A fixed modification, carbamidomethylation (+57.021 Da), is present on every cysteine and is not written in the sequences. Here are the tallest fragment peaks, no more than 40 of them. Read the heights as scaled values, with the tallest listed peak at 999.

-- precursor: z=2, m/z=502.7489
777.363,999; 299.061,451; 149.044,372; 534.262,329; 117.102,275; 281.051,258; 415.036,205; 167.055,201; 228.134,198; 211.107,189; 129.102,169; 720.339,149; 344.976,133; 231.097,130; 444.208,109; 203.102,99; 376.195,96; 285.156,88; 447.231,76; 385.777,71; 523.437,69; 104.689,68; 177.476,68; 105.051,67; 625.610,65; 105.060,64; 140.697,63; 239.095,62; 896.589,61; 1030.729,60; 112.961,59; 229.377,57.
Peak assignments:
376.195  y4
447.231  y5 +A
534.262  y6 +S
720.339  y7 +W
777.363  y8 +G
228.134  b2 +VQ
285.156  b3 +G
444.208  y9-H2O²⁺
211.107  b2-NH3
Rank 1: VQGWSASGGR (confident, 99%)
PTMs: none | Monoisotopic mass: 1003.4835 Da | Precursor mass error: -0.3 ppm | Share of listed intensity explained: 42% | Cleavages seen: 5 of 9 | Order not shown by the fragments: V1-Q2, S7-R10

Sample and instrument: Sample conditions: organism: Escherichia phage; strain: phi346; material: CsCl-purified phage particles; shiga toxin gene: stx2a present. Cleaved with trypsin. The instrument in this experiment was Orbitrap Fusion Lumos; ions were fragmented by HCD.